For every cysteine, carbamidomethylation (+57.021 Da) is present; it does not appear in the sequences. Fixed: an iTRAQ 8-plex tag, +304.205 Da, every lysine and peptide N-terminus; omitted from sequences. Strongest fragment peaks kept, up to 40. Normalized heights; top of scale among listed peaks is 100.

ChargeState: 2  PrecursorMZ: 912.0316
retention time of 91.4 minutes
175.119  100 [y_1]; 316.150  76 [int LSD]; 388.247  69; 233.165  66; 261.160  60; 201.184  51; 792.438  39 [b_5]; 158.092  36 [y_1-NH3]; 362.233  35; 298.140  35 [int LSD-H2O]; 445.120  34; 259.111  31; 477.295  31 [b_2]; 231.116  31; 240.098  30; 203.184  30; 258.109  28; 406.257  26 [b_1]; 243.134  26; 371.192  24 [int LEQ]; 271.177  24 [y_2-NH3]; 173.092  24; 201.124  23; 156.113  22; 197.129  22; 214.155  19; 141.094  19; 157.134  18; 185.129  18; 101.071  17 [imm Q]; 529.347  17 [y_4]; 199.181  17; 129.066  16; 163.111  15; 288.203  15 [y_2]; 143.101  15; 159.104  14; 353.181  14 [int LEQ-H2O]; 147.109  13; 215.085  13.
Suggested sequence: TALSDLFLEQLLR (confidence 99%)
Modified residues: only the fixed ones
Chemical formula: C76[13C]7H139N20[15N]O24
Intensity explained: 37%
Bonds covered: 6 of 12
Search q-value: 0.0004
Protein match: 55 kDa erythrocyte membrane protein (Mpp1, Q6F6B2)
Protein positions: 21-33
Precursor neutral mass: 1822.049 Da

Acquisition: Organism of origin: Rattus rattus. Sample conditions: material: INS-1E insulinoma cells; strain: INS-1E. Cleavage enzyme: trypsin. Peptides were fragmented with HCD and the spectra were recorded on LTQ Orbitrap Velos.